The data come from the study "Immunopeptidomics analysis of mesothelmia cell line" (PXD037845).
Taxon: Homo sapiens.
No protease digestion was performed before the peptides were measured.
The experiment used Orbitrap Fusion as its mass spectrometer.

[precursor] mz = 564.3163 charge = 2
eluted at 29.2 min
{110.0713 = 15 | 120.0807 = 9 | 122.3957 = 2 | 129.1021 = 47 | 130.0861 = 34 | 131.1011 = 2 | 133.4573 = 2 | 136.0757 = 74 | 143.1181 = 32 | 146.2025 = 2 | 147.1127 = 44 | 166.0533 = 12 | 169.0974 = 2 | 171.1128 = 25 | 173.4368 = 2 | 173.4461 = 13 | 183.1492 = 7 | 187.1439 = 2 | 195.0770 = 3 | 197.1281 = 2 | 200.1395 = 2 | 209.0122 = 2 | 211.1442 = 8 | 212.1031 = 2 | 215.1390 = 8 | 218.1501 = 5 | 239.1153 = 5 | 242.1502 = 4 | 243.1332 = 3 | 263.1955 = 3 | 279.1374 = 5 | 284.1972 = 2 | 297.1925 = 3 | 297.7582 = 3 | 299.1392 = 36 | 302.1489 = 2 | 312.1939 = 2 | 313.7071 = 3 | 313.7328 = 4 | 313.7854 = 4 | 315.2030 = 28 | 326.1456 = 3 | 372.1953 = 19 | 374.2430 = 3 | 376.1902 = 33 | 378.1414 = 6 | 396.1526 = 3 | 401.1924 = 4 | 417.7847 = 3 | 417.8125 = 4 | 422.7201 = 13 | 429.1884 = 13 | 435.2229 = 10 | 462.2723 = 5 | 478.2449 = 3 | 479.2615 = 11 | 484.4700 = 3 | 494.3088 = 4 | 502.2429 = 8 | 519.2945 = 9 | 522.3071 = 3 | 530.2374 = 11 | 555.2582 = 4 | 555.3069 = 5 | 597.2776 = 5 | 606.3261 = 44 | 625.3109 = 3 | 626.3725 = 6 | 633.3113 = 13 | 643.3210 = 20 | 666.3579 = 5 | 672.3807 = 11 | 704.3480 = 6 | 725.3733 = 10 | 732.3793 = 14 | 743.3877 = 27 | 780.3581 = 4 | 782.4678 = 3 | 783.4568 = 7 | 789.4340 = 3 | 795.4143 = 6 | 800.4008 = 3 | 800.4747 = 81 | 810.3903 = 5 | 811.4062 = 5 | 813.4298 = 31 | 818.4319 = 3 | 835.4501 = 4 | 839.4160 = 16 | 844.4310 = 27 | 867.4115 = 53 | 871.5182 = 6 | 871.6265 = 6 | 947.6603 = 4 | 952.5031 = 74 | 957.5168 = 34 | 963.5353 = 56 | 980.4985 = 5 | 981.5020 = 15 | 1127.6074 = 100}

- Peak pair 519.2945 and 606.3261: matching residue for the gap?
  For a gap of 87.0316, the match is serine (S), with residue mass 87.0320.

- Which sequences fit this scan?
  AVLTHSGFPAK (prob. 0.99)

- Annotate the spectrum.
  110.07 = imm H, 120.08 = imm F, 129.10 = y1-H2O, 130.09 = y1-NH3, 143.12 = a2, 147.11 = y1, 171.11 = b2, 200.14 = y2-H2O, 218.15 = y2, 284.20 = b3, 297.19 = y3-H2O, 302.15 = int(GFP), 315.20 = y3, 326.15 = int(THS), 372.20 = y7(2+), 422.72 = y8(2+), 429.19 = int(HSGF), 462.27 = y4, 479.26 = y9(2+), 494.31 = a5, 519.29 = y5, 522.31 = b5, 555.31 = p-H2O(2+), 606.33 = y6, 666.36 = b7, 725.37 = y7-H2O, 743.39 = y7, 795.41 = b8-H2O, 813.43 = b8, 844.43 = y8, 957.52 = y9
Probable co-eluting peptide: YYGGRGVGGIK/2 at m/z 563.81, with 374.24 = y4, 597.28 = b5, 800.47 = y9, 810.39 = b8, 867.41 = b9, 963.54 = y10, 980.50 = b10